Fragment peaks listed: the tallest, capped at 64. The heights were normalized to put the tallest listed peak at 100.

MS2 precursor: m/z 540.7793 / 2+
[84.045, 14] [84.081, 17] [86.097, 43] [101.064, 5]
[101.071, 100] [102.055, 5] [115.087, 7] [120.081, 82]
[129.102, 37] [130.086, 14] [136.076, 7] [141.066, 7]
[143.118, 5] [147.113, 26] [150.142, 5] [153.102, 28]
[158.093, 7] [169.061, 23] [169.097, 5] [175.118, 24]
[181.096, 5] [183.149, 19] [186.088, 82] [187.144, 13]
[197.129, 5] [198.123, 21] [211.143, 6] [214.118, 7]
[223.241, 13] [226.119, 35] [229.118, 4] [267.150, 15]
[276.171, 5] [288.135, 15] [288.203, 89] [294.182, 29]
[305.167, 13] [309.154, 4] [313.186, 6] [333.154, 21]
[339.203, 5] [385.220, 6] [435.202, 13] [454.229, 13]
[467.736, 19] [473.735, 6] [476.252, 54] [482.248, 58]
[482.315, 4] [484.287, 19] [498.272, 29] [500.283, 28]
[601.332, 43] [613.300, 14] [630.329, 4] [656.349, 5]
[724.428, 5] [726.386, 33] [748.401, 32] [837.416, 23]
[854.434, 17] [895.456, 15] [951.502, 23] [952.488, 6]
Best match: ANFFTPDLR
Confidence: 0.99
Chemical formula: C50H73N13O14
Precursor mass error: +3.7 ppm
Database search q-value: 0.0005
Measured neutral mass: 1079.544 Da
Order not shown by the fragments: A1-N2, P6-D7
What each peak is: 175.118 [y1], 288.203 [y2], 500.283 [y4], 601.332 [y5], 748.401 [y6], 895.456 [y7], 186.088 [b2], 333.154 [b3], 385.220 [y3-H2O], 169.061 [b2-NH3], 158.093 [a2], 86.097 [imm L/I], 120.081 [imm F]

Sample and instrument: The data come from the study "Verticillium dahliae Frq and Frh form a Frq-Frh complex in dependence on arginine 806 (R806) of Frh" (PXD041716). Sample: Verticillium dahliae JR2. Experimental condition: strain: JR2; material: mycelium; medium: simulated xylem medium (liquid); time: 2 days. The digestion used trypsin. Fragmentation: HCD; instrument: Q Exactive HF.